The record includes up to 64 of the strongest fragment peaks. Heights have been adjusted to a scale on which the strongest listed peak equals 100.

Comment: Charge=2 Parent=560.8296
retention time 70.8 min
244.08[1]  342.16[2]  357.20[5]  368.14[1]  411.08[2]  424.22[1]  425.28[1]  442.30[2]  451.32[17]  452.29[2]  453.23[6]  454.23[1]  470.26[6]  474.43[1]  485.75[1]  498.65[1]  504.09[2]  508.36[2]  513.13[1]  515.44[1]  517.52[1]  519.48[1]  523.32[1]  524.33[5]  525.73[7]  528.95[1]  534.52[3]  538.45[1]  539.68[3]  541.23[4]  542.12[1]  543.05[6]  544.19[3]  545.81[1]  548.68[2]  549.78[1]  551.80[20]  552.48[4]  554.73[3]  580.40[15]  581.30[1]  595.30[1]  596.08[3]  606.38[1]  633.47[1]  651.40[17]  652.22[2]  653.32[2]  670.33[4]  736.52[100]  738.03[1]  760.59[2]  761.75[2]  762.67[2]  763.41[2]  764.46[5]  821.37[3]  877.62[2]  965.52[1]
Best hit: QDLLAEK[TMTpro]
Match confidence: 99%
Calculated mass: 1119.6460 Da
Share of listed intensity explained: 38%
Bonds covered: 4 of 6
Protein: Guanine nucleotide-binding protein G(s) subunit alpha isoforms short (GNAS, P63092)
Species: Homo sapiens
Observed mass: 1119.645 Da
Order not shown by the fragments: Q1-L3
Peak identities: b3 357.20; y1 451.32; b4-NH3 453.23; b4-NH3 iso1 454.23; b4 470.26; b5-NH3 524.33; b5 541.23; b5 iso1 542.12; prec-H2O++ 551.80; y2 580.40; y2 iso1 581.30; y3 651.40; y3 iso1 652.22; b6-NH3 653.32; b6 670.33; y4 764.46

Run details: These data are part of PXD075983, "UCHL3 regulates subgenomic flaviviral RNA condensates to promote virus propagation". Sample organism: Homo sapiens. Experimental condition: strain: HEK293; material: streptavidin pulldown of cell lysate; extract: biotinylated proteins (BASU proximity labelling, streptavidin enrichment); mixed conditions: ZIKV sfRNA-BoxB or control RNA motif, Zika virus or mock infection. The peptides come from proteins digested with trypsin. Tandem mass spectra were obtained on Q Exactive HF by means of CID fragmentation. The fragment scans are low resolution (about ±0.5 m/z).